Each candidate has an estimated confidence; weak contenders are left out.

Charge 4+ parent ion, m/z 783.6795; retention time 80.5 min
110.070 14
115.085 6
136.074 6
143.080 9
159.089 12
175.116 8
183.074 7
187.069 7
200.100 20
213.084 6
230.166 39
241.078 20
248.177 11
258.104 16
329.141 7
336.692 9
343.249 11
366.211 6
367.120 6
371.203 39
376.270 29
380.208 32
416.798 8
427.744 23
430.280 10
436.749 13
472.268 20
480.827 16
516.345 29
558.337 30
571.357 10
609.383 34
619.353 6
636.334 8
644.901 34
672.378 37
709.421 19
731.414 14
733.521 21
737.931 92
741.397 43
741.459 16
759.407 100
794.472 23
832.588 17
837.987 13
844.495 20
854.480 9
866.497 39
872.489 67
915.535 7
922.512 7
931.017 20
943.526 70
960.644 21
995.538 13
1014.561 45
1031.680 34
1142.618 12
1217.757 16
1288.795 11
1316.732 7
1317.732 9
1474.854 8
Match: [TMT6plex]-LSQNSLAAQEEGSLGEAWAQVK[TMT6plex]K[TMT6plex] - 99%
Elemental formula: C129[13C]12H230N33[15N]3O43
Precursor error: -10.9 ppm
Matched intensity: 80%
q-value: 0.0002
From protein: Growth arrest-specific protein 7 (Gas7, Q60780)
Species: Mus musculus
Order not fixed by the main ion series: none
Interpreted peaks: 759.407 b5, 737.931 y9++, 943.526 b7, 872.489 b6, 1014.561 b8, 741.397 b5-H2O, 866.497 y12++, 230.166 whole tag, 672.378 b4, 1031.680 y5, 644.901 y7++, 609.383 y6++, 558.337 b3, 516.345 y5++, 376.270 y1, 794.472 y10++, 733.521 y2, 960.644 y4, 931.017 y13++, 844.495 a6, 200.100 internal AQ, 709.421 y8++, 832.588 y3, 258.104 internal QE, 1217.757 y6, 480.827 y4++, 731.414 a5, 837.987 y11++, 995.538 y14++, 159.089 Imm-W, 1142.618 b9, 343.249 b1, 1288.795 y7, 430.280 b2, 854.480 b6-H2O, 143.080 internal AA, 1474.854 y9, 416.798 y3++, 329.141 internal AQE, 922.512 y13-NH3++, 915.535 a7, 187.069 internal EG, 115.085 internal AA-CO

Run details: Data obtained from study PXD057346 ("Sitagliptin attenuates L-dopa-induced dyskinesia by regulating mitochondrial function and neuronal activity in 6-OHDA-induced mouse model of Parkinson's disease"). The sample was sourced from Mus musculus. Sample details: run type: fraction series; material: striatum; mixed conditions: vehicle + L-dopa and sitagliptin + L-dopa; fraction: fraction 07. Protease: trypsin. Precursors were fragmented using HCD; instrument: Orbitrap Exploris 240.